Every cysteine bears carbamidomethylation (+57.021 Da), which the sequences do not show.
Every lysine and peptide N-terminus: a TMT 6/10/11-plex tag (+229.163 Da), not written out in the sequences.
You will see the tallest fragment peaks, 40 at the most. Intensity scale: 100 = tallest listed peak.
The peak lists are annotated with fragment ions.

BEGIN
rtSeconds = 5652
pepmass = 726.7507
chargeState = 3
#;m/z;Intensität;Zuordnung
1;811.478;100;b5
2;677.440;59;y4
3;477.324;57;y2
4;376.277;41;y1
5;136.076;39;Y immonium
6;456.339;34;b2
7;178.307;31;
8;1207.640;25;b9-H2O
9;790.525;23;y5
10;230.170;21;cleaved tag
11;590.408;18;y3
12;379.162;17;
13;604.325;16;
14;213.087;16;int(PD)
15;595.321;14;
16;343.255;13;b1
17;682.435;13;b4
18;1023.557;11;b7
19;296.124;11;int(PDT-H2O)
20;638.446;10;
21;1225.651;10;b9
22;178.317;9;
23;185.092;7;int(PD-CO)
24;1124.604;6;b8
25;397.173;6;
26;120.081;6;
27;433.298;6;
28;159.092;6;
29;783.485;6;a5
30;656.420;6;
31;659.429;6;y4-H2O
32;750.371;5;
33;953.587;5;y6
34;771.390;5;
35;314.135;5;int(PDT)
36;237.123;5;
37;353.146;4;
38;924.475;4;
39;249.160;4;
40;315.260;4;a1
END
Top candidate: LLPEEPDTTYLSLTK (99%)
Formula: C94[13C]8H166N18[15N]2O31
Error: +3.0 ppm
Explained intensity: 78%
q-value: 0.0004
Precursor neutral mass: 2177.230 Da
Residues the ladder does not order: P3-E4, P6-D7

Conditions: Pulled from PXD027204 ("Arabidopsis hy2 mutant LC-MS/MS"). The sample was sourced from Arabidopsis thaliana. Sample details: strain: Col-4; material: seedlings; genotype: wild type; medium: half-strength Murashige and Skoog, 1% sucrose, agar; fraction: 5. Proteins were subjected to digestion with trypsin. Data were collected with HCD fragmentation on Orbitrap Fusion Lumos.